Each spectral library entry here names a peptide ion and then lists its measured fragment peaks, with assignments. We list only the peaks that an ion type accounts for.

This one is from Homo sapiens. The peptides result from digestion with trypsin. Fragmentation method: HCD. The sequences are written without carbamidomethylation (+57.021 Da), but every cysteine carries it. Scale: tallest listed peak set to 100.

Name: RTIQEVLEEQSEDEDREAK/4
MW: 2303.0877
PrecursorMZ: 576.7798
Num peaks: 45
101.071 13 imm. Q
102.055 29 imm. E
129.102 25 y1-H2O
130.086 18 y1-NH3
147.113 34 y1
189.087 14 internal SE-CO
199.071 21 internal SE-H2O
201.124 10 y2-NH3
215.140 12 internal TI
217.082 14 internal SE
218.150 16 y2
240.097 6 internal QE-H2O
241.082 16 internal EE-H2O
243.134 12 internal LE
250.153 7 b4²⁺
258.108 7 internal QE
259.093 6 internal EE
314.674 17 b5²⁺
371.240 23 b3
499.299 28 b4
503.293 6 y4
526.568 4 y13³⁺
539.736 20 y9²⁺
594.758 7 y10-H2O²⁺
595.252 21 y10-NH3²⁺
603.765 13 y10²⁺
611.316 4 b5-NH3
618.321 7 y5
628.342 100 b5
659.281 20 y11-H2O²⁺
668.287 35 y11²⁺
699.411 7 a6
723.804 23 y12-H2O²⁺
727.411 45 b6
732.808 57 y12²⁺
747.361 7 y6
789.350 68 y13²⁺
812.504 3 a7
838.883 9 y14²⁺
840.498 9 b7
862.388 10 y7
892.401 8 b15-H2O²⁺
969.531 5 b8
991.424 5 y8
1078.466 15 y9
Estimated probability: 99%

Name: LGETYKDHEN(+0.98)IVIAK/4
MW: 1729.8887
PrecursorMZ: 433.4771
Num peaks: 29
110.073 14 imm. H
130.088 71 y1-NH3
136.077 26 imm. Y
143.120 5 a2
147.114 82 y1
171.115 17 b2
201.125 11 y2-NH3
218.152 100 y2
300.157 5 b3
331.237 60 y3
430.307 12 y4
462.755 13 y8²⁺
477.917 15 y12³⁺
520.266 17 y9²⁺
537.256 20 b9²⁺
539.937 31 y14³⁺
584.317 26 y10²⁺
585.755 13 b10-H2O²⁺
586.239 18 b10-NH3²⁺
594.755 35 b10²⁺
642.790 16 b11-NH3²⁺
651.299 39 b11²⁺
657.344 8 y11-NH3²⁺
665.850 16 y11²⁺
707.863 6 y12-NH3²⁺
716.370 47 y12²⁺
770.416 5 y7-NH3
787.440 14 y7
924.500 5 y8
Estimated probability: 90%